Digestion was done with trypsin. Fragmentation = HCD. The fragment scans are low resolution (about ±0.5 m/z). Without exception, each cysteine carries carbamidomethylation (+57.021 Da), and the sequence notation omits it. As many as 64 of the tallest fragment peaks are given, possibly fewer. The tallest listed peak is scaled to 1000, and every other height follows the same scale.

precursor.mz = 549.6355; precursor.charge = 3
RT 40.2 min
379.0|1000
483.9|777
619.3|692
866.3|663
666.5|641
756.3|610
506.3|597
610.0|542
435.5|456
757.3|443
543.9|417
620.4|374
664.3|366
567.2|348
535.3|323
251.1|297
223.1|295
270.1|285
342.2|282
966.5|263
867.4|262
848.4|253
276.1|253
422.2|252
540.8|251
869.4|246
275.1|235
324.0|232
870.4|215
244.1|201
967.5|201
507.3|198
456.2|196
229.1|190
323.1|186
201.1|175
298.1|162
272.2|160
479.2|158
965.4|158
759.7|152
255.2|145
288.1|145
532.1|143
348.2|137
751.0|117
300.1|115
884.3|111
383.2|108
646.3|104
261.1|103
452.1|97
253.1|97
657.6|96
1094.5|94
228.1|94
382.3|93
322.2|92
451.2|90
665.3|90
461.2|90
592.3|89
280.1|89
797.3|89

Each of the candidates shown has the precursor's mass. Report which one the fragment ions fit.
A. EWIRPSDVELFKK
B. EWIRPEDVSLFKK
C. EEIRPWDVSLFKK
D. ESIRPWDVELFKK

Option: A; peptide: EWIRPSDVELFKK.

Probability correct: 99%
Explained peaks:
y2	275.1
a2	288.1
b2-H2O	298.1
y6++	382.3
y3	422.2
y9++	532.1
y4	535.3
parent-H2O+++	543.9
b4-H2O	567.2
y10++	610.0
y5-H2O	646.3
y5	664.3
y5 isotope	665.3
y11++	666.5
y12++	759.7
b7	884.3
y8	965.4
b9-H2O	1094.5